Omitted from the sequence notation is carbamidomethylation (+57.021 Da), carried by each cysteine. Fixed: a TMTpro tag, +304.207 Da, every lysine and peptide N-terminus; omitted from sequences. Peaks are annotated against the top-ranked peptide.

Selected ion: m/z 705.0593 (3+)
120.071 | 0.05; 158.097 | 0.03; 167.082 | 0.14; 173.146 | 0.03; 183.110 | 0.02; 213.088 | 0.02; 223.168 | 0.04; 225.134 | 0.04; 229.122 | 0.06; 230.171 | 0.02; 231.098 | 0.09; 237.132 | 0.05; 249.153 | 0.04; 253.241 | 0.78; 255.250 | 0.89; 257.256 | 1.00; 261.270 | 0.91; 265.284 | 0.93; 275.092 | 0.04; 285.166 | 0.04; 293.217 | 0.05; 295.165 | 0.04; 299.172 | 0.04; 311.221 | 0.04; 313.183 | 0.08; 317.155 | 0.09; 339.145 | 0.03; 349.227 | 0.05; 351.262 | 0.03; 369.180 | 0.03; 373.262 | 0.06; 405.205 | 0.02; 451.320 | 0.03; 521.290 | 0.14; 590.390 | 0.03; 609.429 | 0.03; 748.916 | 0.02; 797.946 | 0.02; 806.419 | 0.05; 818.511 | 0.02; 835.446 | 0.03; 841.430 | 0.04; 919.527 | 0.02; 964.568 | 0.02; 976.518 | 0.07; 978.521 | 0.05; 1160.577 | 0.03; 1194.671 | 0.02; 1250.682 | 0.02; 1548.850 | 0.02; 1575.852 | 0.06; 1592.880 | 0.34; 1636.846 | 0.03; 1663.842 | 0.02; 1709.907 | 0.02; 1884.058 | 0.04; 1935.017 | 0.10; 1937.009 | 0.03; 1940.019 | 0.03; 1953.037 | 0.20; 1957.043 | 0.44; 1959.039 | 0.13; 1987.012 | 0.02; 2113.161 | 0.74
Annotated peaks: y1+ 451.32, b2+ 521.29, y2-NH3+ 590.39, b5+ 806.42, y4-NH3+ 818.51, y5+ 964.57, y7+ 1194.67, y11-NH3+ 1575.85, y11+ 1592.88, prec+ 2113.16
Hits:
* TDPSTLTEEEVRK: probable, 90%
PTMs: only the fixed ones
Formula: C78[13C]14H155N19[15N]4O32
Theoretical neutral mass: 2112.1560 Da
Precursor error: +0.1 ppm
Bond coverage: 5 of 12
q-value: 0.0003
From protein: Monofunctional C1-tetrahydrofolate synthase, mitochondrial (Mthfd1l, G3GU10)
Position in protein: 545-557
Neutral mass: 2112.156 Da
Order not fixed by the main ion series: T1-D2, P3-T5, T7-E8, E9-R12

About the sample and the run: Sample from Cricetulus griseus. Sample conditions: run type: fraction series; strain: CHO-K1 GS; material: cells; extract: tryptic peptides, high pH reversed-phase fraction; fraction: fraction 2. Protease: trypsin. Instrument: timsTOF Pro.